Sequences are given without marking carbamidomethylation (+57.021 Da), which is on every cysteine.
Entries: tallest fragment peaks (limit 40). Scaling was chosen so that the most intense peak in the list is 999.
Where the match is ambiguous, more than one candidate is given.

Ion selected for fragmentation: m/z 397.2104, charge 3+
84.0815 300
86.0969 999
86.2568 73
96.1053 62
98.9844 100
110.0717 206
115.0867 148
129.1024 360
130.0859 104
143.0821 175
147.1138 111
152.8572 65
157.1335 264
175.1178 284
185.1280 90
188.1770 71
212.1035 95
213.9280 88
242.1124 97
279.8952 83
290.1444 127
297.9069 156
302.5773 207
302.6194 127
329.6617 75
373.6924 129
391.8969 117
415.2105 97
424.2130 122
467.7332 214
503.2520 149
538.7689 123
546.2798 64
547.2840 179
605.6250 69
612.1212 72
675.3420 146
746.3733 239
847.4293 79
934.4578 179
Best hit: IAASTAQKEDR
Certainty: firm
PTMs: none; Elemental formula: C48H84N16O19; Error: -0.4 ppm; Cleavages seen: 9 of 10; Protein match: Uncharacterized protein (ASPBRDRAFT_119451, A0A1L9USW0); Location: 600-610; Taxon: Aspergillus brasiliensis; Observed mass: 1188.609 Da; Order taken from the database: K8-E9
Fragment annotation:
mz,ion
84.0815,K-NH3 immonium
86.0969,L/I immonium
115.0867,internal-AA-CO
143.0821,internal-AA
157.1335,a2
175.1178,y1
185.1280,b2
290.1444,y2
329.6617,y5-NH3 2+
373.6924,y6 2+
415.2105,y7-H2O 2+
424.2130,y7 2+
467.7332,y8 2+
503.2520,y9 2+
538.7689,y10 2+
547.2840,y4
675.3420,y5
746.3733,y6
847.4293,y7
934.4578,y8

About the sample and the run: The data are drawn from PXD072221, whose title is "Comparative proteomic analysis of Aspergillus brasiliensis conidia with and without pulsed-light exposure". The sample comes from Aspergillus brasiliensis CBS 101740. Sample details: strain: CBS 101740; material: conidia; treatment: untreated control; dose: 0 J/cm2. Digested with trypsin. MS used: Q Exactive HF.